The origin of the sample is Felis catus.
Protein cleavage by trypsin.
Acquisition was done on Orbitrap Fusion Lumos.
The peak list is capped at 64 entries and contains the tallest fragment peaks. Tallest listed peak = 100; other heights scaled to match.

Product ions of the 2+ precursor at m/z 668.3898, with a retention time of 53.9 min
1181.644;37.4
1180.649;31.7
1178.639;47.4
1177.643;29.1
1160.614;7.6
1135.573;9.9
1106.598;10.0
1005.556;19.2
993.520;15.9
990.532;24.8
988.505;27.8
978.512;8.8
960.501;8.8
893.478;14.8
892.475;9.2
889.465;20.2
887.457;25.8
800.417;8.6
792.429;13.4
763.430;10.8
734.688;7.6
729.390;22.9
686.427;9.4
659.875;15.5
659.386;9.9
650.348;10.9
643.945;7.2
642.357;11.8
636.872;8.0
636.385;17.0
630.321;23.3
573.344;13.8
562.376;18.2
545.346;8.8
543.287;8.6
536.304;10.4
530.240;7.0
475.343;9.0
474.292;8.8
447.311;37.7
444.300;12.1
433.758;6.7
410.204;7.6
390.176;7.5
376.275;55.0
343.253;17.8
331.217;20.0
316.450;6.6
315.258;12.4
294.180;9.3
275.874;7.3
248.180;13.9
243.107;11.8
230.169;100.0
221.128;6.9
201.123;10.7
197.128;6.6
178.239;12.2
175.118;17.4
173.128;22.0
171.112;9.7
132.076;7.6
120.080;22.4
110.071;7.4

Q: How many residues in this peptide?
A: Residues: 7.

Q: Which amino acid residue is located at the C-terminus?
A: The residue is lysine (K).

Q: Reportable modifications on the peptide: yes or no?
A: Reportable modification: yes; a TMT 6/10/11-plex tag on the N-terminus, carbamidomethylation on C6 and a TMT 6/10/11-plex tag on K7.

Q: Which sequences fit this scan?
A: [TMT6plex]-TLELNC[Carbamidomethyl]K[TMT6plex] [0.99]

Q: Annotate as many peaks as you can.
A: 230.169 tag ion, 331.217 b1, 376.275 y1, 444.300 b2, 536.304 y2, 545.346 a3, 573.344 b3, 650.348 y3, 659.386 precursor-H2O²⁺, 659.875 precursor-NH3²⁺, 686.427 b4, 763.430 y4, 892.475 y5, 960.501 b6, 1005.556 y6

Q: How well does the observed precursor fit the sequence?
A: The m/z should be 668.3890 in theory, so the error is +1.3 ppm.

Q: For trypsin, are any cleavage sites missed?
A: No site was missed.

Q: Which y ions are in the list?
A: y1, y2, y3, y4, y5 and y6.

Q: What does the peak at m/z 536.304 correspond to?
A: m/z 536.304 is y2: the last 2 residues (CK), charge 1+.